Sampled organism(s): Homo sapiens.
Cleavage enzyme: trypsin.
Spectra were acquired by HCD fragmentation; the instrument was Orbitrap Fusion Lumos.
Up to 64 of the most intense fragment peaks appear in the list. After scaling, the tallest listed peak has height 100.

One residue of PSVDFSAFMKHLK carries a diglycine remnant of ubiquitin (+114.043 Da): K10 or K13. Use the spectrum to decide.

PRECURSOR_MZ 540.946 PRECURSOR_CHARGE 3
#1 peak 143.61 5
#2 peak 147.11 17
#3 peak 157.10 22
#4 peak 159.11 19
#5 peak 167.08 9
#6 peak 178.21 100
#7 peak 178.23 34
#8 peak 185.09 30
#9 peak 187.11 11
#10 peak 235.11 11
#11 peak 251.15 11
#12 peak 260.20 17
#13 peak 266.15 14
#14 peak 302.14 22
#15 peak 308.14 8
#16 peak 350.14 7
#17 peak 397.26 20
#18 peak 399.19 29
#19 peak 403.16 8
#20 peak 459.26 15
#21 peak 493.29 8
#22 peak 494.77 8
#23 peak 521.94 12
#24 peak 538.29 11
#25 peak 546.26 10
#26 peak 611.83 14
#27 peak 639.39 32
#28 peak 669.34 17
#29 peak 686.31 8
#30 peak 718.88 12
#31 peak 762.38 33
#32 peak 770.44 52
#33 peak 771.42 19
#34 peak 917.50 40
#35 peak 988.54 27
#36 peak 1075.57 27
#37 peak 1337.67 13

The position is K10, as in PSVDFSAFMK[+114.0429]HLK. Take y(1) at 147.11, y(2) at 260.20 and y(3) at 397.26: this evidence fits K10 and not K13.

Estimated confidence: very strong, 99%
Annotated peaks:
147.11	y(1)
157.10	a(2)
159.11	internal-SV-CO
167.08	b(2)-H2O
185.09	b(2)
187.11	internal-SV
235.11	internal-FS
251.15	internal-HL
260.20	y(2)
266.15	b(3)-H2O
302.14	internal-SVD
397.26	y(3)
399.19	b(4)
459.26	y(6)++
494.77	y(7)++
538.29	y(8)++
546.26	b(5)
611.83	y(9)++
639.39	y(4)
669.34	y(10)++
686.31	b(7)-H2O
718.88	y(11)++
762.38	y(12)++
770.44	y(5)
917.50	y(6)
988.54	y(7)
1075.57	y(8)
1337.67	y(10)